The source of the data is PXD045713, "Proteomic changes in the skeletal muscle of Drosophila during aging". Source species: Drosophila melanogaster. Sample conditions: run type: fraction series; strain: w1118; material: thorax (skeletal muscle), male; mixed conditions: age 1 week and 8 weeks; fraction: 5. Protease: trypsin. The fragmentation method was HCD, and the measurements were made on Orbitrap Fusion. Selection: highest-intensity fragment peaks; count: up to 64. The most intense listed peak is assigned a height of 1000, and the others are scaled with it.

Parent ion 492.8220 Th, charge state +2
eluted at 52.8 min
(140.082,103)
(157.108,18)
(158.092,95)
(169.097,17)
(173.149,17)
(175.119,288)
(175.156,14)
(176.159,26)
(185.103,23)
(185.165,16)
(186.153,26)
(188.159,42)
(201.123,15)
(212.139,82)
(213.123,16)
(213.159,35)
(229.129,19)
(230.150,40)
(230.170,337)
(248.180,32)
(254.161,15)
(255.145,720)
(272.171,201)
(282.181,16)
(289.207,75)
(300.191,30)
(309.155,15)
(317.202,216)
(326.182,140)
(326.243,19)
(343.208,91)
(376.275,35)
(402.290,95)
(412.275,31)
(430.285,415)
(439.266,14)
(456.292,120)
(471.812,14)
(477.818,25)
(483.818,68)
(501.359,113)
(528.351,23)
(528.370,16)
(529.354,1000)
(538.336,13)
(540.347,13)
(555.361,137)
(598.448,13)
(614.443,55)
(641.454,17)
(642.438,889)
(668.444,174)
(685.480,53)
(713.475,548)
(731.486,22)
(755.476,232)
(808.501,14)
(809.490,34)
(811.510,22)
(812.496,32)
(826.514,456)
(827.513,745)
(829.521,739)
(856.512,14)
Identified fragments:
* 175.119 = y1
* 272.171 = y2
* 343.208 = y3
* 456.292 = y4
* 555.361 = y5
* 668.444 = y6
* 317.202 = b1
* 430.285 = b2
* 529.354 = b3
* 642.438 = b4
* 713.475 = b5
* 157.108 = y1-H2O
* 158.092 = y1-NH3
* 254.161 = y2-H2O
* 255.145 = y2-NH3
* 326.182 = y3-NH3
* 439.266 = y4-NH3
* 538.336 = y5-NH3
* 412.275 = b2-H2O
* 289.207 = a1
* 402.290 = a2
* 501.359 = a3
* 614.443 = a4
* 685.480 = a5
* 483.818 = parent-H2O²⁺
* 169.097 = int(AP)
* 185.165 = int(LV-CO)
* 213.159 = int(LV)
* 282.181 = int(LAP)
* 326.243 = int(LVL)
* 230.170 = whole tag
Rank 1: (tmt)-SLVLAPR - 99%
Modified residues: a TMT 6/10/11-plex tag on the N-terminus; Elemental formula: C42[13C]4H82N11[15N]O11; Calculated mass: 983.6331 Da; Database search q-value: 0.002; Measured neutral mass: 983.629 Da; Stretches of unproven order: none